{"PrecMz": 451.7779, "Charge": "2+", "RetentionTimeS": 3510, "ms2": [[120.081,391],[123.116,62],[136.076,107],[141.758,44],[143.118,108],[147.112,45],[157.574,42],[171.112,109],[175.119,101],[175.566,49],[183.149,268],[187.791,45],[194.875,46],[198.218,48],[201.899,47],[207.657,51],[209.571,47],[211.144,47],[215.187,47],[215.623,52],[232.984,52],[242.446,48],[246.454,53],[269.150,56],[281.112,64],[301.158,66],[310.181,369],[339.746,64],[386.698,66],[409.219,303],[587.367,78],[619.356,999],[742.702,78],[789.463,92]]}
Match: LGLPIAYR
Conf.: confident
Also possible: none
Molecular formula: C43H71N11O10
Monoisotopic mass: 901.5385 Da
Cleavages seen: 5 of 7
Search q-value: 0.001
Protein match: Lipoprotein (THSYN_04565, A0A2K8U3Z3)
Location: 207-214
Residues whose order the peaks leave open: P4-I5, A6-Y7
Fragment annotation: 619.356: y(5) | 310.181: y(5)(2+) | 409.219: y(3) | 183.149: int(LP-28) | 171.112: b(2) | 143.118: a(2) | 136.076: immonium Y | 175.119: y(1) | 789.463: y(7) | 211.144: int(LP)

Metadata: Sample organism: Candidatus Thiodictyon syntrophicum str. Cad16. Sample details: strain: Cad16T; genome: GCA_002813775.1; material: cells from in situ dialysis bag culture; medium: autotrophic Pfennig's medium II; setting: Lake Cadagno chemocline, in situ. Proteins were cut into peptides with trypsin. Acquisition details: instrument Q Exactive, fragmentation HCD.